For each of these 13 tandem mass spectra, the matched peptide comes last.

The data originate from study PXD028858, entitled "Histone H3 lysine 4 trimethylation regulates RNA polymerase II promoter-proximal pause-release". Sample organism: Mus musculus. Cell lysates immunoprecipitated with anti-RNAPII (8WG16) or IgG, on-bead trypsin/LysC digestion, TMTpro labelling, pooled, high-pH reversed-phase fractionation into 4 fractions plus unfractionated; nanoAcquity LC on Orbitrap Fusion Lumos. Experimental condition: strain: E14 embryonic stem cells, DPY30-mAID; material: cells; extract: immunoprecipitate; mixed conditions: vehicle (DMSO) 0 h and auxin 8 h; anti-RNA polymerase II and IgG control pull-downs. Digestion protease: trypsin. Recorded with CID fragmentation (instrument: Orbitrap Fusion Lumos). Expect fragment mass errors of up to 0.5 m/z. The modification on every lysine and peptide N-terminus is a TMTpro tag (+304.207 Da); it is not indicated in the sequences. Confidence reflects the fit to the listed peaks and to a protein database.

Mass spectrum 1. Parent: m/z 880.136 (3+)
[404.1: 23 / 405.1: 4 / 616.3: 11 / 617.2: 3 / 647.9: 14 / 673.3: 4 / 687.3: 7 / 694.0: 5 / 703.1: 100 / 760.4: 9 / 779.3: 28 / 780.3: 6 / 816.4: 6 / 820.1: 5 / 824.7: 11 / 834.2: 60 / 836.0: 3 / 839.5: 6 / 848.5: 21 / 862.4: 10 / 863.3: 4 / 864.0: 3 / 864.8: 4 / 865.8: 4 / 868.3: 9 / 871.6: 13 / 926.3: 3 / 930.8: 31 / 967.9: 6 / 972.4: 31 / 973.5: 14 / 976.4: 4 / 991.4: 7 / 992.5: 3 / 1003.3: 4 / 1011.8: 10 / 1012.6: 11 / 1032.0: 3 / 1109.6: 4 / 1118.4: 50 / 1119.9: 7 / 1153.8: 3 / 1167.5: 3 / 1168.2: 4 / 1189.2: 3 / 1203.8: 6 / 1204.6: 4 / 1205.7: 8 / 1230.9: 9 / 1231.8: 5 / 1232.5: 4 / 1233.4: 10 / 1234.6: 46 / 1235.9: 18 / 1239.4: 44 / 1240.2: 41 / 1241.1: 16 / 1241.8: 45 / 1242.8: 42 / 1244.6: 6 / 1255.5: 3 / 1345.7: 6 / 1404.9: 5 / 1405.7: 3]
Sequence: GSQSDVLQDKPSTAPDAASR, 0.99
Chemical formula: C98[13C]14H186N28[15N]4O40 | Calculated monoisotopic mass: 2637.3855 Da | Protein match: G2 and S phase-expressed protein 1 (Gtse1, Q8R080) | Position in protein: 256-275 | Protein's organism: Mus musculus
Explained peaks: 703.1 = y11^2+; 834.2 = b10^2+; 1118.4 = b16^2+; 1234.6 = b9; 972.4 = y10; 930.8 = y15^2+; 779.3 = b5; 404.1 = y4; 824.7 = y13^2+; 616.3 = y6; 1011.8 = b14^2+; 760.4 = y12^2+; 991.4 = b7; 687.3 = y7; 780.3 = b5 iso1; 1404.9 = y11; 405.1 = y4 iso1; 1405.7 = y11 iso1; 992.5 = b7 iso1; 617.2 = y6 iso1; 1153.8 = b17^2+; 1189.2 = b18^2+

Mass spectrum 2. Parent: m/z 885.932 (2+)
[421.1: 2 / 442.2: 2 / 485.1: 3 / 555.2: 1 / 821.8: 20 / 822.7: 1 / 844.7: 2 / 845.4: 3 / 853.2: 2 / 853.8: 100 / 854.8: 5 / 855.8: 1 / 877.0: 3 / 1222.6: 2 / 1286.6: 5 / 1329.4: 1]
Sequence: HIM(ox)GQNVADYM(ox)R, 0.90
Chemical formula: C68[13C]7H120N20[15N]2O23S2 | Calculated monoisotopic mass: 1769.8514 Da | Protein match: Large ribosomal subunit protein uL18 (Rpl5, P47962) | Position in protein: 198-209 | Protein's organism: Mus musculus
Explained peaks: 1286.6 = b9; 485.1 = y3; 877.0 = precursor-H2O^2+; 442.2 = b1; 1329.4 = y11; 555.2 = b2

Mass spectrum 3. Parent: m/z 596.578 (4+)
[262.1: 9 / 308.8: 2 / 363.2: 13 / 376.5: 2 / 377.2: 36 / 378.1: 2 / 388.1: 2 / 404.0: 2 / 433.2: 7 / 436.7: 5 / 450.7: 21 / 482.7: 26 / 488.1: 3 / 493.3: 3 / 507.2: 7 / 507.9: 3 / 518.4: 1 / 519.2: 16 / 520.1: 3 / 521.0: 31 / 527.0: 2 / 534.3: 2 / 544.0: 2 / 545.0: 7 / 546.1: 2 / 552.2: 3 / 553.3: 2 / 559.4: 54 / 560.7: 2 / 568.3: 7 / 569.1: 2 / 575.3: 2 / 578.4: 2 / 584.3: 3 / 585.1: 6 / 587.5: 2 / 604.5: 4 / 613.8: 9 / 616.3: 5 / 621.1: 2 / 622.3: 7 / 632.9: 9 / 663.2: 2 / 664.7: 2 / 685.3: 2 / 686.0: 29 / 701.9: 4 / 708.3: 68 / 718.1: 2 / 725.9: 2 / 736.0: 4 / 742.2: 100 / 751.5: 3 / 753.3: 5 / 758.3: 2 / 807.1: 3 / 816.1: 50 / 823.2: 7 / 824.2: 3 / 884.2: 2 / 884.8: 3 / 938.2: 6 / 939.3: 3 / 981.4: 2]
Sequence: TLPHFIKDDYGPESR, 0.99
Chemical formula: C96[13C]14H169N23[15N]4O31 | Calculated monoisotopic mass: 2382.2829 Da | Protein match: DNA-directed RNA polymerase II subunit RPB1 (Polr2a, P08775) | Position in protein: 806-820 | Protein's organism: Mus musculus
Explained peaks: 742.2 = y10^2+; 708.3 = y6; 559.4 = b9^3+; 816.1 = y11^2+; 377.2 = b4^2+; 521.0 = b8^3+; 686.0 = y9^2+; 482.7 = b7^3+; 450.7 = b5^2+; 519.2 = b2; 632.9 = b11^3+; 262.1 = y2; 613.8 = b10^3+; 507.2 = b6^2+; 823.2 = y7; 616.3 = b3; 753.3 = b4; 824.2 = y7 iso1; 488.1 = y4; 520.1 = b2 iso1

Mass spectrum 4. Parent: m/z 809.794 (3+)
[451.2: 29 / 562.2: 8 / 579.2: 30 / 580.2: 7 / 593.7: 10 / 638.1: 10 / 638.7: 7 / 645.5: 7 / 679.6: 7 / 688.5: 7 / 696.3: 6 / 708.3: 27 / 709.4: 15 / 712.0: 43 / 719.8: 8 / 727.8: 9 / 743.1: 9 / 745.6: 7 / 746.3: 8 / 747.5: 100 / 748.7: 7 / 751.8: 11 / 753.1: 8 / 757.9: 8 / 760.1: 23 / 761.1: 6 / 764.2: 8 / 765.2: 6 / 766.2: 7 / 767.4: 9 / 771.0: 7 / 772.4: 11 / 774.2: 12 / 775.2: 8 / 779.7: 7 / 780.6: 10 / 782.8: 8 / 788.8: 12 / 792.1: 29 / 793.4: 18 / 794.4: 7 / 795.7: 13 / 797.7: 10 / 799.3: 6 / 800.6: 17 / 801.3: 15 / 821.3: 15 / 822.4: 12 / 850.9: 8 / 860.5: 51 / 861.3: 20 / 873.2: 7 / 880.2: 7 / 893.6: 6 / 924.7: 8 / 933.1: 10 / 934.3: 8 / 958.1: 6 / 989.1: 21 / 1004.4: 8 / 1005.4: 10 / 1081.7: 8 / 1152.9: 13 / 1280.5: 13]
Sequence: GLEDITASIAM(ox)AIIEQK, 0.99
Chemical formula: C94[13C]14H185N21[15N]4O34S | Calculated monoisotopic mass: 2426.3588 Da | Protein match: Gem (Nuclear organelle) associated protein 4 (Gemin4, Q6P6L6) | Position in protein: 398-414 | Protein's organism: Mus musculus
Explained peaks: 747.5 = b12^2+; 860.5 = b14^2+; 712.0 = b11^2+; 579.2 = y2; 451.2 = y1; 708.3 = y3; 989.1 = b16^2+; 821.3 = y4; 709.4 = y3 iso1; 1005.4 = y6; 562.2 = y2-NH3; 1004.4 = b7; 580.2 = y2 iso1

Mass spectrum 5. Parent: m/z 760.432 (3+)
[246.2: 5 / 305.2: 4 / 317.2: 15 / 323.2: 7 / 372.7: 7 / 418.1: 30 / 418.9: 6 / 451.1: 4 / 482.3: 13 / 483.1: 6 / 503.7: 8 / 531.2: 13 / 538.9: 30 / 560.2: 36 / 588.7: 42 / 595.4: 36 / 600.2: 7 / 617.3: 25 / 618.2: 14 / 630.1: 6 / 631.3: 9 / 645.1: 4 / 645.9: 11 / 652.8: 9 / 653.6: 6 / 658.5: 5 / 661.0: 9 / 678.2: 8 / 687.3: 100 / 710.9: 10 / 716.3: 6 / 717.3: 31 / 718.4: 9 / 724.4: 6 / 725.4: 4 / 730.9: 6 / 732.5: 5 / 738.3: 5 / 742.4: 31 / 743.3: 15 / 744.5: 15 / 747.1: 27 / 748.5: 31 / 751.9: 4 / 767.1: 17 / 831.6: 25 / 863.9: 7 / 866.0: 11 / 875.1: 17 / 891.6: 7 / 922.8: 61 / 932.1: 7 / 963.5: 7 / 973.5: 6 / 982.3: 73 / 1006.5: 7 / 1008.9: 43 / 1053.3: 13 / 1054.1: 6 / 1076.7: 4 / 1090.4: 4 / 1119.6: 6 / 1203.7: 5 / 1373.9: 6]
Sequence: EALVFVLIDEVESLTAAR, 0.90
Chemical formula: C97[13C]7H172N22[15N]2O32 | Calculated monoisotopic mass: 2278.2745 Da | Protein match: Pachytene checkpoint protein 2 homolog (Trip13, Q3UA06) | Position in protein: 244-261 | Protein's organism: Mus musculus
Explained peaks: 982.3 = b15^2+; 595.4 = b8^2+; 717.3 = b4 or b10^2+; 538.9 = b7^2+; 418.1 = y4; 831.6 = y15^2+ or b12^2+; 767.1 = b11^2+; 875.1 = b13^2+; 317.2 = y3; 618.2 = y6 or b3; 531.2 = y5; 1053.3 = b17^2+; 482.3 = b6^2+; 866.0 = b13-H2O^2+; 652.8 = b9^2+; 963.5 = b6; 418.9 = y4 iso1; 1090.4 = y10; 1076.7 = b7

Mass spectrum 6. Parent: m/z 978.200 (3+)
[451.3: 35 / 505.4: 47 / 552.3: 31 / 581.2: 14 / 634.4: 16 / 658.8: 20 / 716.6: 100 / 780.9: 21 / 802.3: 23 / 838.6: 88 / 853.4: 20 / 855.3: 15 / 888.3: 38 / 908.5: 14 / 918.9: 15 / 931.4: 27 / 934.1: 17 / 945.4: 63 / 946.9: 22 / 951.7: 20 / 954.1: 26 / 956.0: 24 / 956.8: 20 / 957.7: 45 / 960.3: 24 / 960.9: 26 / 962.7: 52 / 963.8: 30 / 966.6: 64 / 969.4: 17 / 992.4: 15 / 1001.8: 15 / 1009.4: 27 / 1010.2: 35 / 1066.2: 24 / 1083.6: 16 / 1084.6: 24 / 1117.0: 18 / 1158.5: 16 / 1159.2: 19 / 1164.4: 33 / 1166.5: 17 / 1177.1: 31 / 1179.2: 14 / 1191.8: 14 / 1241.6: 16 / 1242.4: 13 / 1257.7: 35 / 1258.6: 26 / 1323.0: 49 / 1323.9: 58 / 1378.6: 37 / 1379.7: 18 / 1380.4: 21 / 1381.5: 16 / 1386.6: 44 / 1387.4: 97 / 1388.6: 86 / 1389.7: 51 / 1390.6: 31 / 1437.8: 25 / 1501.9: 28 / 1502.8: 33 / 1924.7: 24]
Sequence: NGTKPPLDEDVNLETIANDLR, 0.99
Chemical formula: C114[13C]14H212N30[15N]4O43 | Calculated monoisotopic mass: 2931.5799 Da | Protein match: Nuclear valosin-containing protein-like (Nvl, Q9DBY8) | Position in protein: 763-783 | Protein's organism: Mus musculus
Explained peaks: 716.6 = b8^2+; 838.6 = b10^2+; 945.4 = b12^2+; 962.7 = y17^2+; 1323.0 = b19^2+; 505.4 = b4^2+; 888.3 = b11^2+; 1257.7 = y11 or y20^2+; 1164.4 = b16-H2O^2+; 1501.9 = y13; 1009.4 = b4; 931.4 = y8; 1066.2 = b14^2+; 802.3 = y7; 780.9 = b9^2+; 658.8 = b7^2+; 1117.0 = b15^2+; 1158.5 = y10; 1001.8 = b13^2+

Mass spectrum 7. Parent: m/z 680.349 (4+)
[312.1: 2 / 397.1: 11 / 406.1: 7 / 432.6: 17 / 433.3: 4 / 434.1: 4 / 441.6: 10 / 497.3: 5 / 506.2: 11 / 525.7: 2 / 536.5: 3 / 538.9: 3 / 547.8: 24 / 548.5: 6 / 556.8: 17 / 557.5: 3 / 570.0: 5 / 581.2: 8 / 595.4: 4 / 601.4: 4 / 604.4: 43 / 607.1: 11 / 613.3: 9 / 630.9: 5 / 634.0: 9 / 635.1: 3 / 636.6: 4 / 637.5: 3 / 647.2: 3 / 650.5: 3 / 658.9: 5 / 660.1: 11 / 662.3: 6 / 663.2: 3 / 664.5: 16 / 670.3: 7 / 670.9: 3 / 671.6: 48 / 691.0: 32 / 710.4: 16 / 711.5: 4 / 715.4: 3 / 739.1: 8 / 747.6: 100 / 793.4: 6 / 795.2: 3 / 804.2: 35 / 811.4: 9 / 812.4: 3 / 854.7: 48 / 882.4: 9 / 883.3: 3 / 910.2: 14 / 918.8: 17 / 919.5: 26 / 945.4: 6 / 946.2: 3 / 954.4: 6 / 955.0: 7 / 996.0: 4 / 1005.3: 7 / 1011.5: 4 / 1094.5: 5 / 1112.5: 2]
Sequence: EFETAETLLNSEVHM(ox)LLEHR, 0.99
Chemical formula: C112[13C]7H189N29[15N]2O39S | Calculated monoisotopic mass: 2717.3655 Da | Protein match: DNA-directed RNA polymerase II subunit RPB4 (Polr2d, Q9D7M8) | Position in protein: 25-44 | Protein's organism: Mus musculus
Explained peaks: 747.6 = y12^2+; 854.7 = y14^2+; 804.2 = y13^2+; 691.0 = y11^2+; 918.8 = y15^2+; 556.8 = b7^2+; 710.4 = b3; 811.4 = b4; 613.3 = y15^3+ or b8^2+; 882.4 = b5; 634.0 = y10^2+; 581.2 = b2; 954.4 = y16^2+; 793.4 = b4-H2O; 1094.5 = b7-H2O; 711.5 = b3 iso1; 1011.5 = b6; 812.4 = b4 iso1; 883.3 = b5 iso1; 525.7 = y8^2+; 312.1 = y2; 1112.5 = b7

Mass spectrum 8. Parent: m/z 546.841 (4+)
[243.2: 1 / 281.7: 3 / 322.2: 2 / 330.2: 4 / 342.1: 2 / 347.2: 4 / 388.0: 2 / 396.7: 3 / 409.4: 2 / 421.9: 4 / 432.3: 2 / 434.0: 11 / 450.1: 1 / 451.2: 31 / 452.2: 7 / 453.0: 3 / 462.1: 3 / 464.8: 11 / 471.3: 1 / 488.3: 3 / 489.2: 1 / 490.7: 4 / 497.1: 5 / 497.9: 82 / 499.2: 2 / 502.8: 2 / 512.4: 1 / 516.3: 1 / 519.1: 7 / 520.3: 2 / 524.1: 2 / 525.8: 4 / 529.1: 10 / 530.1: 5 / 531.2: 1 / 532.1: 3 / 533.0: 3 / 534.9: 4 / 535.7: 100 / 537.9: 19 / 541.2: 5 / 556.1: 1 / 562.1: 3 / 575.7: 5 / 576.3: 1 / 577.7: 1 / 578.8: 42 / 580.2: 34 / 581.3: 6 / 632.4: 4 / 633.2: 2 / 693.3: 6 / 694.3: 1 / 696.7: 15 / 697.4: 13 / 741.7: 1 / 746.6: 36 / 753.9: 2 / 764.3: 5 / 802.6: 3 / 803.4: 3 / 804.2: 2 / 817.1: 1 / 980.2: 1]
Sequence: AKQDVIEVIEK, 0.98
Chemical formula: C80[13C]21H173N17[15N]6O28 | Calculated monoisotopic mass: 2183.3347 Da | Protein match: DNA-directed RNA polymerase II subunit RPB1 (Polr2a, P08775) | Position in protein: 709-719 | Protein's organism: Mus musculus
Explained peaks: 746.6 = b8^2+; 580.2 = y2; 451.2 = y1; 696.7 = b7^2+; 434.0 = y1-NH3; 452.2 = y1 iso1; 581.3 = y2 iso1; 693.3 = y3; 575.7 = b5^2+; 632.4 = b6^2+; 347.2 = y3^2+; 396.7 = y4^2+; 694.3 = y3 iso1

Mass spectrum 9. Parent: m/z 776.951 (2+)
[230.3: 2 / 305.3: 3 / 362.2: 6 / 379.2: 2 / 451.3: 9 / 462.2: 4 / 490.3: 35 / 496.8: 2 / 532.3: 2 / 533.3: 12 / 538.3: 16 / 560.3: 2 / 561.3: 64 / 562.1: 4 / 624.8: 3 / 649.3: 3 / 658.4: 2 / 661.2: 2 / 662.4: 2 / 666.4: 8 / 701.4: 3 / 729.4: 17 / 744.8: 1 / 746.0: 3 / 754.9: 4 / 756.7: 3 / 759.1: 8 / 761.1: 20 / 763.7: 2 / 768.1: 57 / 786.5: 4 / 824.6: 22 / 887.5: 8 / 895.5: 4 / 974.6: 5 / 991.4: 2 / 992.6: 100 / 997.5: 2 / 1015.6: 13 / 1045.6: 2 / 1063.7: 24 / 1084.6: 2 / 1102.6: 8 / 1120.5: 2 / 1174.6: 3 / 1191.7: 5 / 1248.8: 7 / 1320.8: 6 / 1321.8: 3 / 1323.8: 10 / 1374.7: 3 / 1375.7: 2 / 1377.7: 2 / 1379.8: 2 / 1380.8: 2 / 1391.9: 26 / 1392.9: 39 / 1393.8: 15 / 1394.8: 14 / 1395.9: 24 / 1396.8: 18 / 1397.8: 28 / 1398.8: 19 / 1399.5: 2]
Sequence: GQAPAGTQSK, 0.99
Chemical formula: C54[13C]14H115N15[15N]4O21 | Calculated monoisotopic mass: 1551.8866 Da | Protein match: Protein transport protein Sec16A (Sec16a, E9QAT4) | Position in protein: 2267-2276 | Protein's organism: Mus musculus
Explained peaks: 992.6 = y7; 561.3 = b3; 768.1 = precursor-H2O^2+; 490.3 = b2; 1063.7 = y8; 824.6 = y5; 729.4 = b5; 538.3 = y2; 1015.6 = b8; 533.3 = a3; 451.3 = y1; 887.5 = b7; 666.4 = y3; 1102.6 = b9; 362.2 = b1; 1191.7 = y9; 974.6 = y7-H2O; 462.2 = a2; 895.5 = y6; 786.5 = b6; 562.1 = b3 iso1; 1174.6 = y9-NH3; 649.3 = y3-NH3; 701.4 = a5; 496.8 = y7^2+; 658.4 = b4; 1045.6 = y8-H2O

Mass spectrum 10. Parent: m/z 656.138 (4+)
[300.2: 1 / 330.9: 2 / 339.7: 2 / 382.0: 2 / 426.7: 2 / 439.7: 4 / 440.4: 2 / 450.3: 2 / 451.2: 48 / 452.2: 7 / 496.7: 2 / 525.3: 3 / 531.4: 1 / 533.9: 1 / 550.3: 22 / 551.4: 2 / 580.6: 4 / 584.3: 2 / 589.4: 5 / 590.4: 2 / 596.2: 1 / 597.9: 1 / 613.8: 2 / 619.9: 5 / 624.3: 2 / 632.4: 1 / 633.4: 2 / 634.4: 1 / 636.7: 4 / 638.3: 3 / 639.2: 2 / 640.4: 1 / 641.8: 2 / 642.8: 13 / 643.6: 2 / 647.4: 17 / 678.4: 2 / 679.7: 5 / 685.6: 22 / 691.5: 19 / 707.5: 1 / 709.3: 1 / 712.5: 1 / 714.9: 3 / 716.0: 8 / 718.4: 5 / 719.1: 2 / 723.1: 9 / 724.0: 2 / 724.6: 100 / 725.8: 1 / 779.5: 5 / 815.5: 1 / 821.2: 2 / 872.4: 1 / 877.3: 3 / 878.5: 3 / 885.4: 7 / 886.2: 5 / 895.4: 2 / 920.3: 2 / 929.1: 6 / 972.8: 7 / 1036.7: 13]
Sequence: LTLFVNGQPRPLESSQVK, 0.99
Chemical formula: C106[13C]14H199N27[15N]4O33 | Calculated monoisotopic mass: 2620.5198 Da | Protein match: TFG protein (Tfg, Q9Z1A1) | Position in protein: 86-103 | Protein's organism: Mus musculus
Explained peaks: 451.2 = y1; 550.3 = y2; 1036.7 = b16^2+; 723.1 = y10^2+; 716.0 = b10^2+; 885.4 = b13^2+; 452.2 = y1 iso1; 929.1 = b14^2+; 779.5 = b4; 551.4 = y2 iso1; 821.2 = b12^2+

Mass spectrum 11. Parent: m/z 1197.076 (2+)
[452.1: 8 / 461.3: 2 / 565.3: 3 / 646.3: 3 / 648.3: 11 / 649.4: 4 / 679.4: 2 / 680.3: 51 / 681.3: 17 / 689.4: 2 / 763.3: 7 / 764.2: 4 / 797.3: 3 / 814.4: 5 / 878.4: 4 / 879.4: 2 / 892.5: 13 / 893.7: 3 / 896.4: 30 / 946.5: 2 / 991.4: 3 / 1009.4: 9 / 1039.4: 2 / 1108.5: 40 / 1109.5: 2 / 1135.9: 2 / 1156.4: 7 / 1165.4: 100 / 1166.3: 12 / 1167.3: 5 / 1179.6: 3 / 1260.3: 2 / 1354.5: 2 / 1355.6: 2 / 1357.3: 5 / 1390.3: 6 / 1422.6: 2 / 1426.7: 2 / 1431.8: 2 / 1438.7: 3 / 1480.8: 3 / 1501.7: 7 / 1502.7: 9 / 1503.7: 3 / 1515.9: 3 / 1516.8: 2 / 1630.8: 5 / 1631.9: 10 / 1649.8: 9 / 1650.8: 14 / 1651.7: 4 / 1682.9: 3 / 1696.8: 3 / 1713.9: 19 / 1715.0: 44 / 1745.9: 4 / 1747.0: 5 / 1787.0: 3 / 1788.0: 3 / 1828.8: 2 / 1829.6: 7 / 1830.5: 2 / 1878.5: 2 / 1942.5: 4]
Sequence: FLDPDM(ox)YSLIDDSTGDLR, 0.99
Chemical formula: C98[13C]7H162N22[15N]2O37S | Calculated monoisotopic mass: 2392.1429 Da | Protein match: GPN-loop GTPase 3 (Gpn3, Q9D3W4) | Position in protein: 190-207 | Protein's organism: Mus musculus
Explained peaks: 680.3 = b3; 1713.9 = y15; 681.3 = b3 iso1; 892.5 = b5; 648.3 = y6; 452.1 = b1; 763.3 = y7; 1501.7 = y13; 1630.8 = b11; 1747.0 = b12 iso1; 878.4 = y8; 1745.9 = b12; 649.4 = y6 iso1; 764.2 = y7 iso1; 565.3 = b2; 893.7 = b5 iso1; 1515.9 = b10; 1696.8 = y15-NH3; 991.4 = y9; 1516.8 = b10 iso1; 1039.4 = b6; 1354.5 = y12; 879.4 = y8 iso1; 1828.8 = y16

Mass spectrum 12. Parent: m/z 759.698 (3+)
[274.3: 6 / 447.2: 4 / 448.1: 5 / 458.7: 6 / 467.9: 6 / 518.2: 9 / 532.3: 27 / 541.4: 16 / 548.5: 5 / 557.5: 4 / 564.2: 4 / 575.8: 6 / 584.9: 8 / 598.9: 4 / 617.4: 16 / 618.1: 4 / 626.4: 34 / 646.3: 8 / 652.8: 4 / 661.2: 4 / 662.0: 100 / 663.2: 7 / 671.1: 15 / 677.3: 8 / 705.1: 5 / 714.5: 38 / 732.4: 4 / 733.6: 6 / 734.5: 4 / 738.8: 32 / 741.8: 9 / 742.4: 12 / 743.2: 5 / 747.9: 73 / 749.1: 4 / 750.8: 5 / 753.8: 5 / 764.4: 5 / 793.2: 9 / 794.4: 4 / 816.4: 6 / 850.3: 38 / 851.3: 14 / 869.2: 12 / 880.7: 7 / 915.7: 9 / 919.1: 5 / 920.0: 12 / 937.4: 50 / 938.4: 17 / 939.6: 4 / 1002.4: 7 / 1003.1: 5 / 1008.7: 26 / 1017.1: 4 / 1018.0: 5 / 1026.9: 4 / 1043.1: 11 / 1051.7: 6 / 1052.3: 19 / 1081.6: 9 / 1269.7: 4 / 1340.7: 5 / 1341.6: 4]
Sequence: SATLSSTESTASGM(ox)QDEVR, 0.99
Chemical formula: C84[13C]7H154N24[15N]2O39S | Calculated monoisotopic mass: 2276.0763 Da | Protein match: A-kinase anchor protein 12 (Akap12, Q9WTQ5) | Position in protein: 626-644 | Protein's organism: Mus musculus
Explained peaks: 662.0 = b11-H2O^2+; 937.4 = y8; 850.3 = y7; 714.5 = b12^2+; 626.4 = b10-H2O^2+; 1008.7 = y9; 1052.3 = b18^2+; 938.4 = y8 iso1; 541.4 = b8^2+; 671.1 = b11^2+; 1043.1 = b18-H2O^2+; 518.2 = y4; 793.2 = y6; 1081.6 = b8; 584.9 = b9^2+; 646.3 = y5; 677.3 = b4; 1002.4 = b17^2+; 880.7 = b15^2+; 663.2 = y12^2+; 575.8 = b9-H2O^2+; 274.3 = y2; 816.4 = b14^2+; 764.4 = b5; 1340.7 = b11; 1269.7 = b10; 598.9 = y11^2+; 1341.6 = b11 iso1; 564.2 = b3

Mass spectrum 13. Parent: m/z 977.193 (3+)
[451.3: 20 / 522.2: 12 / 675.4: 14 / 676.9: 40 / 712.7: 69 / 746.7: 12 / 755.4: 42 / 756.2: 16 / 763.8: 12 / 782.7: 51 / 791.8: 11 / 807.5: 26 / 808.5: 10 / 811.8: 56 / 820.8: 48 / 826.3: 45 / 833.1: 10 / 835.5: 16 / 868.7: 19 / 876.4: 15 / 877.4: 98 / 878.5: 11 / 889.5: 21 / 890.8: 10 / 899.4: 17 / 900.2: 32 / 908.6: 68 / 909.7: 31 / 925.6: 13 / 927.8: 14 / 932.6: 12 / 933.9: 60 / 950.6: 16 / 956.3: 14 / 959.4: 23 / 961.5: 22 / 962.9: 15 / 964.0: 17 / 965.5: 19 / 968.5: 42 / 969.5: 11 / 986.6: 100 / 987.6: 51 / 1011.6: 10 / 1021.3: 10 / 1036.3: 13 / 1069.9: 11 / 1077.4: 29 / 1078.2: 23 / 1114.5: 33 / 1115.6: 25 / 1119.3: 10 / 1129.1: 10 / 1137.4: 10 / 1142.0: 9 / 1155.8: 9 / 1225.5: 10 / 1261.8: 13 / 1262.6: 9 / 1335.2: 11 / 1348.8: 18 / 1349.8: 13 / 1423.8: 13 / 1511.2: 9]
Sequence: LLYITPEM(ox)AASASFQPTLNSLVSR, 0.90
Chemical formula: C125[13C]7H214N30[15N]2O40S | Calculated monoisotopic mass: 2928.5591 Da | Protein match: ATP-dependent DNA helicase Q5 (Recql5, Q8VID5) | Position in protein: 125-148 | Protein's organism: Mus musculus
Explained peaks: 986.6 = y9; 908.6 = b5 or b14^2+; 782.7 = b12-H2O^2+; 987.6 = y9 iso1; 676.9 = b9^2+; 1114.5 = y10; 807.5 = b4; 1115.6 = y10 iso1; 889.5 = y8; 1348.8 = y12; 962.9 = y18^2+; 675.4 = y6; 1349.8 = y12 iso1; 1423.8 = b10; 1261.8 = y11; 791.8 = b12^2+; 808.5 = b4 iso1; 1021.3 = b16^2+; 1011.6 = y19^2+; 1262.6 = y11 iso1